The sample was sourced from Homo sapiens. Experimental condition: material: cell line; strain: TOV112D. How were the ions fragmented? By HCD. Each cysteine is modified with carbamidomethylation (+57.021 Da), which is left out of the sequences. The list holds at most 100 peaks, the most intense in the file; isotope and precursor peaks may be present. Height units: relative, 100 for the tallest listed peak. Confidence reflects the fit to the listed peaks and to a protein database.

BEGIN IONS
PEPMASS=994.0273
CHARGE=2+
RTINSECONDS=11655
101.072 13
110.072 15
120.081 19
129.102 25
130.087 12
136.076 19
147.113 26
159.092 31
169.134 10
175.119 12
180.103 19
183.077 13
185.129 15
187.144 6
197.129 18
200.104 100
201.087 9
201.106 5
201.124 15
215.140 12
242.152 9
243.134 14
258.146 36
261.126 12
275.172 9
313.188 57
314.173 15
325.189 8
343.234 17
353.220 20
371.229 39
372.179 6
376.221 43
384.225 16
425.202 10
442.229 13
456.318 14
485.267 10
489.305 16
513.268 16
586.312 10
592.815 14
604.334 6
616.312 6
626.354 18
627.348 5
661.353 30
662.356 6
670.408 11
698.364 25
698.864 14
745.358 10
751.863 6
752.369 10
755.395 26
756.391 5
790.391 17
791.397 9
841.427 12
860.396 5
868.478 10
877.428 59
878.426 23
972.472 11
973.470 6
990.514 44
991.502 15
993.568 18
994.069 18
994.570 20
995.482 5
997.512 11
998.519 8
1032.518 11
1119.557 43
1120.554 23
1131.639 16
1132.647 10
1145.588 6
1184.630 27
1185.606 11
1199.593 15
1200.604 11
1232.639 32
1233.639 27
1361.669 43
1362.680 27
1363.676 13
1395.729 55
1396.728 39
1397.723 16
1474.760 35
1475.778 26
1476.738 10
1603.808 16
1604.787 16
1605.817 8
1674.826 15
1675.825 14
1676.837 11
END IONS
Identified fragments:
ion	m/z
y(1)	147.113
y(2)	275.172
y(3)	376.221
y(4)	489.305
y(5)	604.334
y(6)	661.353
y(7)	790.391
y(8)	877.428
y(9)	990.514
y(10)	1119.557
y(11)	1232.639
y(13)	1474.760
y(14)	1603.808
b(2)	200.104
b(3)	313.188
b(4)	384.225
b(5)	513.268
b(6)	626.354
b(7)	755.395
b(8)	868.478
y(1)-H2O	129.102
y(1)-NH3	130.087
y(2)-NH3	258.146
y(8)-NH3	860.396
b(2)-NH3	183.077
int(LA)	185.129
int(IT-CO)	187.144
int(IT-H2O)	197.129
int(AE)	201.087
int(LS)	201.124
int(IT)	215.140
int(QL)	242.152
int(EL)	243.134
int(LAE)	314.173
int(ELE)	372.179
int(QLAE)	442.229
Imm-Q	101.072
b(2)+i	201.106
y(6)+i	662.356
y(7)+i	791.397
y(8)+i	878.426
y(10)+i	1120.554
y(11)+i	1233.639
Candidates, best first:
  AQLAELELELSEGDITQK | 90%
Molecular formula: C85H143N21O33; Precursor mass error: +12.2 ppm; Neutral mass: 1986.040 Da; Residues the ladder does not order: A1-Q2